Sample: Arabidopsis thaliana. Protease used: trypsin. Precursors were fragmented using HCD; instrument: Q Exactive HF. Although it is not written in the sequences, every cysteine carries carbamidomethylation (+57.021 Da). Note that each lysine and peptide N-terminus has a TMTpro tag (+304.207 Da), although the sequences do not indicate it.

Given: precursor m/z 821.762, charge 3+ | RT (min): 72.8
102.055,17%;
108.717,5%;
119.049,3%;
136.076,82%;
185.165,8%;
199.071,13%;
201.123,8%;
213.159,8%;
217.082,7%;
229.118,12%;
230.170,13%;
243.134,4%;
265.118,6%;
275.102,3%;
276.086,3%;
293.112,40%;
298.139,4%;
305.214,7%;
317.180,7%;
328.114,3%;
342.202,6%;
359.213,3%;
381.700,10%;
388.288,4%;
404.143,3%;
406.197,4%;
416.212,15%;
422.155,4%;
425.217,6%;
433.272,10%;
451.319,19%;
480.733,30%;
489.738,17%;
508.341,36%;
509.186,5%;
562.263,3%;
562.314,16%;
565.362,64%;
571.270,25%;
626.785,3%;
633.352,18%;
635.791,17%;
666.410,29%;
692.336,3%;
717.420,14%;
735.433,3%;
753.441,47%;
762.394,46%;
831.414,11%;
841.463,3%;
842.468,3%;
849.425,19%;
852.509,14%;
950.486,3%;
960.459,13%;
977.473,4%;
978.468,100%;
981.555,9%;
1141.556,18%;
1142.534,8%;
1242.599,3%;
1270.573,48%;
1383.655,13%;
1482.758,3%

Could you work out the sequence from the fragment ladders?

Precursor record: m/z 821.762 | charge 3+ | neutral mass 2462.264 Da.

For the y series, read from the C-terminus and start from water plus a proton (19.018):
y1 451.319: +432.301 = K(+304.21)
y2 508.341: +57.022 = G
y3 565.362: +57.021 = G
y4 666.410: +101.048 = T
y5 753.441: +87.031 = S
y6 852.509: +99.068 = V
y7 981.555: +129.046 = E
Last y ion to MH+: 1481.72 = a gap that this step does not resolve

Beginning at a proton (1.007), read the b ions from the N-terminus:
b1 433.272: +432.265 = Q with the terminal +304.21
b2 562.314: +129.042 = E
b3 633.352: +71.038 = A
b4 762.394: +129.042 = E
b5 849.425: +87.031 = S
b6 978.468: +129.043 = E
b8 1270.573: +292.105 = maybe E + Y; order not shown
b9 1383.655: +113.082 = L/I

The complement of y 981.555 lies 99.07 from b 1383.655: V

That gives QEAESE[292.105]LVEVSTGGK; these steps do not settle the rest. I and L are not distinguished.

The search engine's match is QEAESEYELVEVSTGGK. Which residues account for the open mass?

- YE: calculated 292.106, observed 292.105
Whole peptide: calculated 2462.267 Da, measured 2462.264.

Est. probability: 0.99
Fragment ions: Imm-E = 102.055, Imm-Y = 136.076, int LV-CO = 185.165, int ES-H2O = 199.071, int VE-CO = 201.123, int LV = 213.159, int ES = 217.082, int VE = 229.118, int EL = 243.134, int EY-CO = 265.118, int EY-H2O = 275.102, int EY = 293.112, cleaved tag = 305.214, int ELV = 342.202, int EYE-H2O = 404.143, int YEL = 406.197, int EYE = 422.155, b1 = 433.272, y1 = 451.319, y2 = 508.341, int ESEY = 509.186, b2 = 562.314, y3 = 565.362, b3 = 633.352, y4 = 666.410, y5-H2O = 735.433, y5 = 753.441, b4 = 762.394, b5-H2O = 831.414, b5 = 849.425, y6 = 852.509, b6-H2O = 960.459, b6 = 978.468, y7 = 981.555, b8 = 1270.573, b9 = 1383.655